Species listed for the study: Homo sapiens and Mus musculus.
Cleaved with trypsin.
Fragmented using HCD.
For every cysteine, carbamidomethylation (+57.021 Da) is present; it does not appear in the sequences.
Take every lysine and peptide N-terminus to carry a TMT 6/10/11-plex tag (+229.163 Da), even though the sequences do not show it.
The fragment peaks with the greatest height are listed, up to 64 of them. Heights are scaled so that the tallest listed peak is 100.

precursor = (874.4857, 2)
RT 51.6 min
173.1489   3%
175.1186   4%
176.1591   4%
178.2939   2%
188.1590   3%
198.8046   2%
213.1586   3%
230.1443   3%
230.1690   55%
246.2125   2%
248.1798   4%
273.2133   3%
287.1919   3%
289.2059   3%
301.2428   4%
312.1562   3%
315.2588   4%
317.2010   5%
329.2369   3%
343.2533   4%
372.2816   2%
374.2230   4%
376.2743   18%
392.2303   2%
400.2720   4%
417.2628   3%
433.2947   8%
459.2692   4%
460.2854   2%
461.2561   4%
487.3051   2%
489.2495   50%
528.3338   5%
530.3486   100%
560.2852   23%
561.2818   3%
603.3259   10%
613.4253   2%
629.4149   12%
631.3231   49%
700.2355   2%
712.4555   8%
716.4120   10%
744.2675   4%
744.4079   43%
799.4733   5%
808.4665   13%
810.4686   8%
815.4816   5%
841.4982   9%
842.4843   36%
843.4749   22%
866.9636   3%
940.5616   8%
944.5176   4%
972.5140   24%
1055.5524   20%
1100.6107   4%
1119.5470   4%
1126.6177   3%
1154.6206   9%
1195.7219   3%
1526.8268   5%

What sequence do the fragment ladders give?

The 2+ precursor at m/z 874.4857 corresponds to a neutral mass of 1746.957 Da.

The y-ion series, read from the C-terminus, with a start of 19.018 (water plus a proton):
y1 376.2743: +357.2565 = K(+229.16)
y2 433.2947: +57.0204 = G
y3 530.3486: +97.0539 = P
y4 629.4149: +99.0663 = V
Step from the last y ion to MH+: 1118.55 = a gap that this step does not resolve

The b ladder begins at 1.007 (a proton) and is read from the N-terminus:
b1 317.2010: +316.1937 = S with the terminal +229.16
b2 374.2230: +57.0220 = G
b3 489.2495: +115.0265 = D
b4 560.2852: +71.0357 = A
b5 631.3231: +71.0379 = A
b6 744.4079: +113.0848 = L/I
b7 843.4749: +99.0670 = V
b8 972.5140: +129.0391 = E
b9 1119.5470: +147.0330 = M(+15.99)

The peptide assignment is SGDAAIVEM[Oxidation]VPGK, for which the calculated mass is 1746.959 Da. Caveat: nothing in these steps tells L from I.

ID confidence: 0.99
Ion assignments: [(213.1586, "int(IV)"), (230.1690, "tag ion"), (289.2059, "a1"), (317.2010, "b1"), (374.2230, "b2"), (376.2743, "y1"), (433.2947, "y2"), (461.2561, "a3"), (489.2495, "b3"), (530.3486, "y3"), (560.2852, "b4"), (603.3259, "a5"), (629.4149, "y4"), (631.3231, "b5"), (712.4555, "y5-64"), (716.4120, "a6"), (744.4079, "b6"), (815.4816, "a7"), (841.4982, "y6-64"), (842.4843, "precursor-64^2+"), (843.4749, "b7"), (940.5616, "y7-64"), (944.5176, "a8"), (972.5140, "b8"), (1055.5524, "b9-64"), (1100.6107, "y8-17"), (1119.5470, "b9"), (1154.6206, "b10-64"), (1195.7219, "y10-64")]